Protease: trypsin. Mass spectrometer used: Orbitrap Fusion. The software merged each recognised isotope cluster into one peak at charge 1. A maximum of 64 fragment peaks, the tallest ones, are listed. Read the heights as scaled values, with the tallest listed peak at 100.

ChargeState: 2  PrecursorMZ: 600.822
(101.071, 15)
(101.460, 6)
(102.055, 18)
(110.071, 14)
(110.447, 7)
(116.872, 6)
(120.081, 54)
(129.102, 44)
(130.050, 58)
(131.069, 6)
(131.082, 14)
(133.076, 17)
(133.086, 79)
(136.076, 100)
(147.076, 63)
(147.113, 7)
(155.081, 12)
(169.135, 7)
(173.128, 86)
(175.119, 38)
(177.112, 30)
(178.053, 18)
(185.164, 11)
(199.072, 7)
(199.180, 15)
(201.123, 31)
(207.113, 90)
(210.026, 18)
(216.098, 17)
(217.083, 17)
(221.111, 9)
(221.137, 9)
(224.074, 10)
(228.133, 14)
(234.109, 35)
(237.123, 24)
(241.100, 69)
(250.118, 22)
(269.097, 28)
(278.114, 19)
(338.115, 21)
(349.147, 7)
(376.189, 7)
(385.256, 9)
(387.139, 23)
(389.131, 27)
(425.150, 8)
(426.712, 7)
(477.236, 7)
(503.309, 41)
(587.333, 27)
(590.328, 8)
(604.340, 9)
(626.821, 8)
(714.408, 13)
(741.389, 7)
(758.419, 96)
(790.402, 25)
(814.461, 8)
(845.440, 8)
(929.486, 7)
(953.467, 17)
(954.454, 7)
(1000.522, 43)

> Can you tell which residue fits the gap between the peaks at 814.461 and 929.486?
The match is aspartate (D): gap 115.025, residue mass 115.027.

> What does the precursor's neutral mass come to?
1199.629 Da; that is (m/z − 1.00728) times 2.

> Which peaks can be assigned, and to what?
175.119  y1 +R
385.256  y3 +PL
587.333  y5 +AM
814.461  y7 +NI
929.486  y8 +D
1000.522  y9 +A
201.123  b2 +TV
173.128  a2

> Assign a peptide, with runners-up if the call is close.
TVADNIAMPLR
Certainty: 99%

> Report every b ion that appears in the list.
b2.

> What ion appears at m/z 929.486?
The identity of the m/z 929.486 peak is y8: the last 8 residues (DNIAMPLR), charge 1+.

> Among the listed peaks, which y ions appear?
y1, y3, y5, y7, y8 and y9.